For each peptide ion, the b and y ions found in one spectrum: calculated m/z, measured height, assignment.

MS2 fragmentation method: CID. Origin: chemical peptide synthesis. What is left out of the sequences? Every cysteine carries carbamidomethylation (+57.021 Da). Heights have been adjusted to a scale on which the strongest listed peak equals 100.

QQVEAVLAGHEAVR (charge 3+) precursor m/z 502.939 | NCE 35
173.116 1 y3^2
175.119 6 y1
257.124 2 b2
274.187 2 y2
306.167 4 y5^2
334.677 10 y6^2
345.224 3 y3
356.193 5 b3
370.196 18 y7^2
426.738 41 y8^2
474.267 41 y4
476.272 42 y9^2
485.235 29 b4
511.791 37 y10^2
517.275 1 b10^2
556.273 2 b5
576.312 100 y11^2
611.326 4 y5
625.846 67 y12^2
655.341 2 b6
666.849 3 b13^2
668.347 5 y6
739.385 3 y7
768.425 1 b7
839.462 1 b8
852.469 2 y8
896.484 1 b9
951.537 1 y9
1022.574 1 y10
1233.622 1 b12

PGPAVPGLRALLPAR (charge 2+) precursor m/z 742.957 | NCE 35
246.156 5 y2
252.134 11 b3
323.171 90 b4
343.209 22 y3
422.240 75 b5
423.253 10 b9^2
455.303 3 y8^2
456.293 12 y4
515.314 8 b11^2
519.293 9 b6
532.340 58 y10^2
569.377 18 y5
571.856 11 b12^2
576.314 3 b7
581.875 17 y11^2
617.393 14 y12^2
620.382 10 b13^2
640.414 38 y6
655.901 17 b14^2
665.919 46 y13^2
689.398 18 b8
694.430 41 y14^2
796.515 4 y7
845.499 22 b9
909.599 8 y8
916.536 12 b10
966.621 8 y9
1029.620 22 b11
1063.673 84 y10
1142.704 81 b12
1162.742 3 y11
1233.779 4 y12
1239.757 13 b13
1310.794 100 b14
1330.832 2 y13
1387.853 1 y14

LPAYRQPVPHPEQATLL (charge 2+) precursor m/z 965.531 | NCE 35
282.181 1 b3
346.234 1 y3
417.271 1 y4
445.245 1 b4
463.266 1 b8^2
503.272 1 y9^2
511.793 1 b9^2
545.329 2 y5
580.322 3 b10^2
601.332 8 y11^2
601.346 8 b5
628.849 1 b11^2
665.362 1 y12^2
674.372 1 y6
693.370 9 b12^2
729.404 12 b6
743.412 8 y13^2
757.399 22 b13^2
771.425 28 y7
792.918 26 b14^2
824.944 7 y14^2
826.457 4 b7
843.442 13 b15^2
860.462 5 y15^2
899.984 71 b16^2
908.484 20 y8
908.989 20 y16^2
925.525 100 b8
1005.536 52 y9
1022.578 4 b9
1104.605 1 y10
1159.637 90 b10
1201.658 9 y11
1256.690 1 b11
1329.716 1 y12
1385.732 7 b12
1485.817 3 y13
1513.791 1 b13
1584.828 1 b14
1648.881 2 y14
1685.876 1 b15
1719.918 2 y15
1798.960 1 b16
1816.970 1 y16

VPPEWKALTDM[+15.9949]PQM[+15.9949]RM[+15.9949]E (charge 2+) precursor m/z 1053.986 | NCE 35
423.224 1 b4
451.197 1 y3
543.207 1 y8^2
598.232 1 y4
609.303 2 b5
642.818 1 b11^2
650.273 1 y10^2
691.345 1 b12^2
726.291 1 y5
737.398 2 b6
755.374 1 b13^2
808.435 2 b7
823.344 4 y6
828.892 1 b14^2
842.878 3 y13^2
907.400 6 y14^2
921.519 4 b8
955.926 4 y15^2
970.379 12 y7
980.460 4 b16^2
1004.452 6 y16^2
1022.567 100 b9
1085.406 1 y8
1137.594 17 b10
1186.454 2 y9
1284.629 3 b11
1299.538 1 y10
1370.575 3 y11
1381.682 1 b12
1498.670 1 y12
1509.741 1 b13
1656.776 1 b14
1684.749 1 y13
1813.792 1 y14
1910.844 1 y15

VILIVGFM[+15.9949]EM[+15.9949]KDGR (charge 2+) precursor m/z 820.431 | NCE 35
232.140 10 y2
326.244 26 b3
347.167 9 y3
439.328 23 b4
475.262 9 y4
523.226 3 y8^2
538.396 12 b5
551.736 7 y9^2
595.418 16 b6
601.271 21 y10^2
622.298 17 y5
647.351 9 b11^2
657.813 32 y11^2
704.864 8 b12^2
714.355 66 y12^2
733.375 16 b13^2
742.486 15 b7
751.340 16 y6
770.897 37 y13^2
889.522 5 b8
898.376 20 y7
1018.564 8 b9
1045.444 21 y8
1102.466 100 y9
1165.600 6 b10
1201.534 52 y10
1293.695 5 b11
1314.618 7 y11
1408.721 43 b12
1427.702 8 y12
1465.743 9 b13

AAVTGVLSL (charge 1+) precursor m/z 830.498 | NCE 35
242.150 1 b3
332.218 2 y3
343.198 2 b4
400.219 12 b5
431.286 1 y4
488.308 4 y5
499.287 55 b6
589.356 31 y6
612.372 100 b7
688.424 8 y7
699.404 72 b8
759.461 1 y8

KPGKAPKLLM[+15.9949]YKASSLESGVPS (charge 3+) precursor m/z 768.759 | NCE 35
226.155 1 b2
241.658 1 b5^2
283.176 1 b3
290.184 1 b6^2
302.171 1 y3
354.232 1 b7^2
359.193 1 y4
411.271 1 b4
446.225 1 y5
467.316 1 b9^2
482.309 1 b5
531.277 1 y11^2
540.834 1 b10^2
575.267 1 y6
622.365 1 b11^2
686.327 4 y13^2
686.413 4 b12^2
688.351 1 y7
707.456 1 b7
721.931 2 b13^2
742.869 1 y14^2
799.411 1 y15^2
808.963 1 b15^2
820.540 1 b8
862.415 1 y9
865.505 3 b16^2
911.985 1 y17^2
930.027 6 b17^2
933.452 1 y10
933.624 1 b9
947.503 1 y18^2
973.543 2 b18^2
1002.053 6 b19^2
1011.551 1 y19^2
1040.061 1 y20^2
1051.588 100 b20^2
1061.547 1 y11
1080.660 1 b10
1088.588 1 y21^2
1224.611 1 y12
1371.646 1 y13
1371.818 1 b12
1442.855 1 b13

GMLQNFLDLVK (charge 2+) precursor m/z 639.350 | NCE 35
189.069 3 b2
246.181 8 y2
294.192 1 y5^2
302.153 11 b3
359.265 10 y3
430.212 10 b4
474.292 39 y4
488.777 10 y8^2
544.255 7 b5
545.319 100 y9^2
587.376 24 y5
610.839 8 y10^2
691.323 8 b6
734.445 19 y6
804.407 13 b7
848.488 63 y7
919.434 10 b8
976.546 38 y8
1032.518 14 b9
1089.630 14 y9
1131.587 60 b10
1220.671 1 y10

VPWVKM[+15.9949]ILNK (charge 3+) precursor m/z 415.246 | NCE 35
131.081 1 y2^2
147.113 1 y1
197.128 5 b2
244.166 1 y4^2
261.156 1 y2
305.689 1 b5^2
317.683 3 y5^2
374.240 2 y3
379.207 1 b6^2
381.731 1 y6^2
431.265 6 y7^2
435.749 1 b7^2
482.276 1 b4
487.324 2 y4
492.291 4 b8^2
524.305 61 y8^2
549.312 1 b9^2
572.831 100 y9^2
610.371 2 b5
634.359 2 y5
757.407 1 b6
762.454 1 y6
861.523 1 y7
870.491 1 b7
983.575 1 b8